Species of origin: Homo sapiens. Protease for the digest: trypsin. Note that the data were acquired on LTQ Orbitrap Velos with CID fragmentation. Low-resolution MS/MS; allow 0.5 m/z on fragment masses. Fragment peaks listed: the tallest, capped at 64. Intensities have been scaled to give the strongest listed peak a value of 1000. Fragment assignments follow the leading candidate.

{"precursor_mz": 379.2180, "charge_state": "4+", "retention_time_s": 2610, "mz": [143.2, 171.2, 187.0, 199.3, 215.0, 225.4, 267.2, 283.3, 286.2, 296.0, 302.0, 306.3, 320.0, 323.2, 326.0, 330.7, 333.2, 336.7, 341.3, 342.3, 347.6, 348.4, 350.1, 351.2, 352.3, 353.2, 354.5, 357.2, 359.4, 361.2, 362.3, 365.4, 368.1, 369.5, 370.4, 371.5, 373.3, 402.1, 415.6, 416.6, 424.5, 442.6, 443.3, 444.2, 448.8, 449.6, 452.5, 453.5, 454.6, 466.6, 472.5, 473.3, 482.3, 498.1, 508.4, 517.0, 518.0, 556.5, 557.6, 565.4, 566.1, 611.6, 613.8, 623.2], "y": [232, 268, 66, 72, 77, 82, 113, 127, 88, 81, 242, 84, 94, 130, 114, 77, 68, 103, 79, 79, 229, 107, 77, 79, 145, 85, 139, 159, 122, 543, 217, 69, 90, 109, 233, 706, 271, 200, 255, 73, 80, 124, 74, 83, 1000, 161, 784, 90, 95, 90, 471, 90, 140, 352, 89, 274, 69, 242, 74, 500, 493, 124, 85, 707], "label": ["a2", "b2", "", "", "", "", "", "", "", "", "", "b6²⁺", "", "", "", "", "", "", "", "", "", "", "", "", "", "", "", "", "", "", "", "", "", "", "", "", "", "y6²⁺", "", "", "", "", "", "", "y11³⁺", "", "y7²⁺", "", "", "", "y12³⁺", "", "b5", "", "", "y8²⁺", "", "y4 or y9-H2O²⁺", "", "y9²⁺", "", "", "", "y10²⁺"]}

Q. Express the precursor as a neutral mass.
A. Take the m/z, subtract 1.00728, multiply what remains by 4, and you get 1512.843 Da.

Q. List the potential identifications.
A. VAVDPETVFKRPR
Conf.: 99%